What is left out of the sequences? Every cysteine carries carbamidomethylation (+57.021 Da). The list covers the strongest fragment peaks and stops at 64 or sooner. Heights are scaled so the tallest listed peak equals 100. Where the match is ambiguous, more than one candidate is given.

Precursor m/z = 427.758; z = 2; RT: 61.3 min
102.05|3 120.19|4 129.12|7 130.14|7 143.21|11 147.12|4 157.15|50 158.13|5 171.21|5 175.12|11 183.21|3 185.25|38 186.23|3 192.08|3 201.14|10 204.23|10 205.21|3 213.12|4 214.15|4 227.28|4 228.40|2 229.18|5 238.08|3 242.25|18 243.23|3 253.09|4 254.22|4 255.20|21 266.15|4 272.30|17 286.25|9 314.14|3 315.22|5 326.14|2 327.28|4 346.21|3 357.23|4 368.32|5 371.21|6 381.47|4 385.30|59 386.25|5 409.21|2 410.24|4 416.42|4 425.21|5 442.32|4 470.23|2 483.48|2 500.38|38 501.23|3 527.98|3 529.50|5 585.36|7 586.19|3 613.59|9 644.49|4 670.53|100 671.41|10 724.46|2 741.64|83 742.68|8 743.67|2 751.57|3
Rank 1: IAGIDLPR
Confidence in the match: 0.99
Could also be: nothing close
Modifications: none; Explained intensity: 70%; Backbone bonds with an ion: 7 of 7; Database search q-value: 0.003; Species: Deinococcus radiodurans; Observed mass: 853.501 Da
Labelled peaks:
ion	m/z
a2+	157.15
y1+	175.12
b2+	185.25
b3+	242.25
y2-NH3+	255.20
y2+	272.30
y3-NH3+	368.32
y3+	385.30
y3+ isotope	386.25
a5+	442.32
y4+	500.38
y4+ isotope	501.23
y5+	613.59
y6+	670.53
y6+ isotope	671.41
y7-NH3+	724.46
y7+	741.64
y7+ isotope	742.68

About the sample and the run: Peptides were produced with trypsin as the protease. MS2 fragmentation method: HCD. Fragments were measured at unit resolution, so match them within 0.5 m/z.